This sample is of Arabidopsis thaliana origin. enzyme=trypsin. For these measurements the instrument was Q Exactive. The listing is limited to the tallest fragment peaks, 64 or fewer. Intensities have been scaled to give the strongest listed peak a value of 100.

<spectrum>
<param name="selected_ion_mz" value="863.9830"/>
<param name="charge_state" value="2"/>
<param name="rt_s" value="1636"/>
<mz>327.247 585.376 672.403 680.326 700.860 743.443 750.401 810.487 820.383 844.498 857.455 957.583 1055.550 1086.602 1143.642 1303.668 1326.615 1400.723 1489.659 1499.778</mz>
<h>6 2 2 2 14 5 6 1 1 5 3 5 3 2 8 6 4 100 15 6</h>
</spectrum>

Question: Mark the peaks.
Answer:
1400.723 → y13
700.860 → y13(2+)
1143.642 → y11
1499.778 → y14
1303.668 → y12
750.401 → y14(2+)
844.498 → y8
743.443 → y7
957.583 → y9
1055.550 → b10
1086.602 → y10
585.376 → y5
672.403 → y6

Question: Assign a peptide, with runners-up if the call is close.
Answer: KVVPC[+57.0215]GELTASPSLLR
Estimated probability: 0.99
Competing matches: -

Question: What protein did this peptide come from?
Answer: Endoglucanase 8 (CEL1, Q9CAC1), residues 361 to 376.

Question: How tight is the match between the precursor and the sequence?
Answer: Taking 863.9796 as the calculated m/z, the error equals +3.9 ppm.

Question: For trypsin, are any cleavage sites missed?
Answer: The count is 1, after K1.